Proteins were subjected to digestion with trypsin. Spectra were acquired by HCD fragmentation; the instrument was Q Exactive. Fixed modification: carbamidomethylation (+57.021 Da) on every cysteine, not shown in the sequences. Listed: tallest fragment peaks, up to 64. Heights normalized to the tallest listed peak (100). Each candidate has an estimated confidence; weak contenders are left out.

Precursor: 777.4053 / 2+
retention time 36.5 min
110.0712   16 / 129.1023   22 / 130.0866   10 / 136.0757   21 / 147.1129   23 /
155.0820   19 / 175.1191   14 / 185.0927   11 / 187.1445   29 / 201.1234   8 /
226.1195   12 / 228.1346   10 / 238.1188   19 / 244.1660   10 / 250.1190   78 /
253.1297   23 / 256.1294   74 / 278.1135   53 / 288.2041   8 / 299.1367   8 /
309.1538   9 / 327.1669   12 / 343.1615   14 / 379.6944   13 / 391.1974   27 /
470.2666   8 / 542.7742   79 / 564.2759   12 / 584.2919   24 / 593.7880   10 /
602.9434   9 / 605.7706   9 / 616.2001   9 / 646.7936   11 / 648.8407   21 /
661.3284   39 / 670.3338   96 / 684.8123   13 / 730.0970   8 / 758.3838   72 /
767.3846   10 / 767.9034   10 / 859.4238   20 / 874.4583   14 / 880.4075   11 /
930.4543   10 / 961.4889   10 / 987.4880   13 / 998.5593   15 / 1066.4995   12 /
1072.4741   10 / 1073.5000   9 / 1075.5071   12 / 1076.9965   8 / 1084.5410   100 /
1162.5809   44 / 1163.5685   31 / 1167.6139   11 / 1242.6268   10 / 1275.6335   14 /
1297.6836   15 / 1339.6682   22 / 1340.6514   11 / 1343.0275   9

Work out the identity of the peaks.
175.1191 y1 +R, 564.2759 y6, 661.3284 y7 +P, 758.3838 y8 +P, 379.6944 y8++, 859.4238 y9 +T, 930.4543 y10 +A, 987.4880 y11 +G, 1084.5410 y12 +P, 542.7742 y12++, 1242.6268 y14 +GT, 1339.6682 y15 +P, 670.3338 y15++, 470.2666 b5, 584.2919 y13-H2O++, 187.1445 a2, 155.0820 int PG, 226.1195 int PGA, 238.1188 int PGT-H2O, 256.1294 int PGT, 327.1669 int TPGA

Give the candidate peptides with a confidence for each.
TLPGTPGATPPASGSSR, probability 99%

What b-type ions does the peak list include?
b5.

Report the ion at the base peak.
The identity of the m/z 1084.5410 peak is y12: the last 12 residues (PGATPPASGSSR), charge 1+.